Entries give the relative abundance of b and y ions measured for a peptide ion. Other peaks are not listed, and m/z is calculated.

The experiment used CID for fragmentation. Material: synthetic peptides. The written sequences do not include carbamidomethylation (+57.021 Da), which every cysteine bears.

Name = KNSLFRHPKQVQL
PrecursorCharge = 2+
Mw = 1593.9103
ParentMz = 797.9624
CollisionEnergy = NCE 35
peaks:
243.145(2) b2
330.177(1) b3
356.721(2) y6 2+
373.719(1) b6 2+
425.251(2) y7 2+
442.248(2) b7 2+
443.261(8) b4
487.287(3) y4
554.822(10) b9 2+
590.330(2) b5
615.382(4) y5
618.852(12) b10 2+
633.378(2) y10 2+
668.386(72) b11 2+
676.893(11) y11 2+
712.435(39) y6
732.415(100) b12 2+
733.915(25) y12 2+
746.431(17) b6
849.494(8) y7
883.490(54) b7
980.542(3) b8
1005.595(5) y8
1108.637(24) b9
1152.664(6) y9
1236.696(7) b10
1265.748(2) y10
1335.764(5) b11
1352.780(3) y11
1466.823(3) y12

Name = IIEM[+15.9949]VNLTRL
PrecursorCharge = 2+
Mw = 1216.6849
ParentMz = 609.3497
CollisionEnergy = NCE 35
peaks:
227.175(11) b2
288.203(13) y2
356.218(4) b3
389.251(32) y3
431.744(3) y7 2+
496.266(34) y8 2+
502.335(17) y4
503.253(18) b4
543.802(100) b9 2+
552.808(12) y9 2+
602.322(5) b5
616.378(29) y5
715.446(17) y6
716.365(13) b6
829.449(20) b7
862.482(14) y7
930.496(9) b8
991.524(53) y8
1104.608(4) y9

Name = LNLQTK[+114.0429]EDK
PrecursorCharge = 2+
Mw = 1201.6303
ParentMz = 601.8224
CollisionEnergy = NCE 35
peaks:
228.134(58) b2
262.140(24) y2
341.218(20) b3
391.182(10) y3
431.717(2) y6 2+
469.277(14) b4
471.256(2) b7 2+
488.259(59) y7 2+
528.770(9) b8 2+
545.280(100) y8 2+
570.325(16) b5
633.320(28) y4
734.368(91) y5
812.462(15) b6
862.427(64) y6
941.505(23) b7
975.511(81) y7
1056.532(18) b8
1089.553(5) y8

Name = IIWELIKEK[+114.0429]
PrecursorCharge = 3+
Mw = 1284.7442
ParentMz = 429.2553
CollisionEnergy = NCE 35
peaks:
227.175(19) b2
259.650(1) y3 2+
261.156(2) y1
316.192(14) y4 2+
372.734(2) y5 2+
390.198(2) y2
513.305(2) b8 2+
518.293(6) y3
530.295(100) y7 2+
542.297(5) b4
586.837(39) y8 2+
631.377(5) y4
655.381(2) b5
744.461(11) y5
873.504(1) y6

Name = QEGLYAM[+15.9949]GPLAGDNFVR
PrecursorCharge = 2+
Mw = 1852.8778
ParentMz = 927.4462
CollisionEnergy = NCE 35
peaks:
315.130(3) b3
421.256(4) y3
428.214(6) b4
535.299(21) y4
591.277(6) b5
596.793(4) y11 2+
632.311(6) y12 2+
650.326(10) y5
662.314(4) b6
707.347(79) y6
713.843(24) y13 2+
770.385(3) y14 2+
778.384(39) y7
798.896(19) y15 2+
809.350(11) b7
863.417(6) y16 2+
866.371(6) b8
891.468(6) y8
988.521(35) y9
1045.542(100) y10
1076.508(10) b10
1147.545(12) b11
1192.578(50) y11
1204.567(1) b12
1263.615(56) y12
1319.594(7) b13
1426.678(25) y13
1433.637(1) b14
1596.784(6) y15
1679.773(6) b16

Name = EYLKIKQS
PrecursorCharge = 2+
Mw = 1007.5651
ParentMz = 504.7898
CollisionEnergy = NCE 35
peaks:
234.108(48) y2
267.650(6) b4 2+
293.113(46) b2
302.195(7) y5 2+
358.737(33) y6 2+
362.203(80) y3
388.239(26) b6 2+
406.197(19) b3
440.269(100) y7 2+
452.269(93) b7 2+
475.287(87) y4
534.292(14) b4
603.382(81) y5
647.376(38) b5
716.466(91) y6
775.471(70) b6
879.530(3) y7

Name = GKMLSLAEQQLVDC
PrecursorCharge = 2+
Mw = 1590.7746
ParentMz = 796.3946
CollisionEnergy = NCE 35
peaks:
294.075(66) y2
393.144(23) y3
506.228(21) y4
517.280(25) b5
543.784(4) b10 2+
600.326(23) b11 2+
630.364(100) b6
634.286(26) y5
649.860(8) b12 2+
701.401(75) b7
762.345(49) y6
767.884(23) y13 2+
830.444(49) b8
891.388(34) y7
958.503(26) b9
962.425(53) y8
1075.509(17) y9
1086.561(19) b10
1199.645(25) b11
1298.714(40) b12
1413.741(4) b13

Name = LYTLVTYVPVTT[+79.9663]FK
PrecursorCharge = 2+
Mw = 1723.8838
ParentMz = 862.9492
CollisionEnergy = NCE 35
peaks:
294.181(4) y2
378.202(8) b3
475.195(3) y3
491.286(4) b4
517.752(2) y8 2+
568.275(2) y9 2+
576.243(5) y4
590.355(20) b5
617.810(5) y10 2+
674.352(16) y11 2+
675.311(9) y5
691.403(11) b6
724.875(3) y12 2+
772.364(91) y6
806.407(8) y13 2+
854.466(15) b7
871.432(22) y7
953.534(15) b8
1034.496(53) y8
1135.543(100) y9
1149.655(1) b10
1234.612(19) y10
1250.703(2) b11
1347.696(4) y11
1431.717(2) b12
1448.744(3) y12
1578.786(3) b13

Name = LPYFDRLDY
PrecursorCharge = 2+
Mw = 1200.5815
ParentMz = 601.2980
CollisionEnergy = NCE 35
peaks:
182.081(2) y1
211.144(4) b2
297.108(2) y2
374.207(4) b3
496.230(11) y7 2+
510.761(25) b8 2+
521.276(2) b4
544.756(100) y8 2+
566.293(5) y4
636.303(3) b5
681.320(17) y5
792.404(2) b6
828.389(24) y6
905.488(2) b7
991.452(24) y7
1020.515(2) b8
1088.505(6) y8

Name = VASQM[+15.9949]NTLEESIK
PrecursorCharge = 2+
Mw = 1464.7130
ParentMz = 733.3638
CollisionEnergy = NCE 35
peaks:
260.197(2) y2
347.229(12) y3
386.203(2) b4
476.271(16) y4
533.239(4) b5
540.766(2) y9 2+
605.314(34) y5
647.282(4) b6
648.311(100) y11 2+
683.830(15) y12 2+
718.398(14) y6
819.446(10) y7
861.413(5) b8
933.489(26) y8
990.456(5) b9
1080.524(26) y9
1119.499(7) b10
1206.531(1) b11
1208.583(2) y10
1295.615(6) y11
1319.615(4) b12